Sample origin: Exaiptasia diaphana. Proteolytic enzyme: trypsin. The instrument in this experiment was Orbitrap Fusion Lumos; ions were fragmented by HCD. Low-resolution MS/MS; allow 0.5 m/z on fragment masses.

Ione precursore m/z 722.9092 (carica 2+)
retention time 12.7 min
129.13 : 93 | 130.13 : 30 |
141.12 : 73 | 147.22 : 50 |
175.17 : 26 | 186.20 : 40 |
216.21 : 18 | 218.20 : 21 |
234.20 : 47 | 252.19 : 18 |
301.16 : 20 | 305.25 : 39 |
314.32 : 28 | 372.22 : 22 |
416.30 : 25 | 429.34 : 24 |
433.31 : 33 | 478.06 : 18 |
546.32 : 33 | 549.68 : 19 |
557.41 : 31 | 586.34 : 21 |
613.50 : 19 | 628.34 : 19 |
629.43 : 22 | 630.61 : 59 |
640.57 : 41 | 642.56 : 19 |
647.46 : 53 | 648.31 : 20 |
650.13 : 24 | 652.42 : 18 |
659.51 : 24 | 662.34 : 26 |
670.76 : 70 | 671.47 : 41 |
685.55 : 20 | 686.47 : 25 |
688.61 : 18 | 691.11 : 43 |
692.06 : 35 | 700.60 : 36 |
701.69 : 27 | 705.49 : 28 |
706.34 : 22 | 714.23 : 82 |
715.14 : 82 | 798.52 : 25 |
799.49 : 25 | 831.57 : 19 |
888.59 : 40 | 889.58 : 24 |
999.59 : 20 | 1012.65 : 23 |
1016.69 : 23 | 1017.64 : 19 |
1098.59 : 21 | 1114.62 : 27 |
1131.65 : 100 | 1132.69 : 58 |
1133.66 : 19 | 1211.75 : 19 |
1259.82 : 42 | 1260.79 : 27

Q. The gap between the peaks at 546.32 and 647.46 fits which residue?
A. A difference of 101.14 is observed; it matches threonine (T), residue mass 101.05.

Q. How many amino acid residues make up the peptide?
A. 13 amino acid residues.

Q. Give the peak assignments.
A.
y1-H2O 129.13
y1 147.22
b1 186.20
y2-H2O 216.21
y2 234.20
y3 305.25
b2 314.32
y4-NH3 or y8²⁺ 416.30
b3 429.34
y4 433.31
y5 546.32
b4 557.41
a5 586.34
y6-H2O 629.43
y12²⁺ 630.61
y6 647.46
y6 isotope 648.31
b12²⁺ 650.13
b6 685.55
precursor-H2O²⁺ 714.23
b7 798.52
y8 831.57
y9 888.59
y9 isotope 889.58
y10-NH3 999.59
b9 1012.65
y10 1016.69
y10 isotope 1017.64
y11-NH3 1114.62
y11 1131.65
y11 isotope 1132.69
b11 1211.75
y12 1259.82
y12 isotope 1260.79

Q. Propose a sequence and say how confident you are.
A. [+57.0215]-KKDQGAITLQASK
Chance of being right: 0.85

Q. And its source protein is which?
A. Profilin (A0A913XEW5), residues 95 to 107.

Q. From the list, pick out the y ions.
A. y1, y2, y3, y4, y5, y6, y8, y9, y10, y11 and y12.

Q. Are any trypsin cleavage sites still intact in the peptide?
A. 2 skipped, after K1 and K2.

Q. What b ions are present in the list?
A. b1, b2, b3, b4, b6, b7, b9, b11 and b12.